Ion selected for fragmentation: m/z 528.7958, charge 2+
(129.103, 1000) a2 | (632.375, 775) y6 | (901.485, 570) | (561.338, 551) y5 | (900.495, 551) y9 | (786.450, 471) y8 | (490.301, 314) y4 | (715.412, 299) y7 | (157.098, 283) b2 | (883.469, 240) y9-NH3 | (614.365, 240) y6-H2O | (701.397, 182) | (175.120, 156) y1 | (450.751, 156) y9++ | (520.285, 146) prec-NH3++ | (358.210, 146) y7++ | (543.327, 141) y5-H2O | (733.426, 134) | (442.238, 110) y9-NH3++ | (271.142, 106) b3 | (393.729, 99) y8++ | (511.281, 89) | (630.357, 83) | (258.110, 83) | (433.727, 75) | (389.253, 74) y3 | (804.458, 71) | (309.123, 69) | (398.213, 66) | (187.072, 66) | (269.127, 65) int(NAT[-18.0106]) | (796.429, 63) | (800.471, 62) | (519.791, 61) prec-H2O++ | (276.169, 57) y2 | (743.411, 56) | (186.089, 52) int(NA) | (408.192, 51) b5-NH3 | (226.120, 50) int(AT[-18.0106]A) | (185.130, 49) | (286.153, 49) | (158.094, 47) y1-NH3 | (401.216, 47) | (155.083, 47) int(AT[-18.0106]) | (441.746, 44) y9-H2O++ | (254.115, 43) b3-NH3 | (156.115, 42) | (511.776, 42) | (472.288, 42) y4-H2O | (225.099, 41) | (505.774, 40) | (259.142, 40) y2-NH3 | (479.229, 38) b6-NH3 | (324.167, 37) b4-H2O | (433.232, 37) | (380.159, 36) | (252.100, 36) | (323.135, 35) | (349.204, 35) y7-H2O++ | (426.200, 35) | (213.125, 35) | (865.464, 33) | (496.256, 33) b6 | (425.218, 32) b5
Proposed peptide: GVNAT[-18.0106]AATLTR, fair

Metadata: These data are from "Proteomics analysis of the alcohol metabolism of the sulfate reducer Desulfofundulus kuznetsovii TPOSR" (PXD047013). Sampled organism(s): Desulfofundulus sp. TPOSR. Sample conditions: strain: TPOSR (DSM 110707); genome: GCF_011393055.1; material: cells; treatment: lactate (20 mM) as electron donor; time: mid-exponential phase. Digested with trypsin. Mass spectrometer: Orbitrap Exploris 480. Fragmentation method: HCD.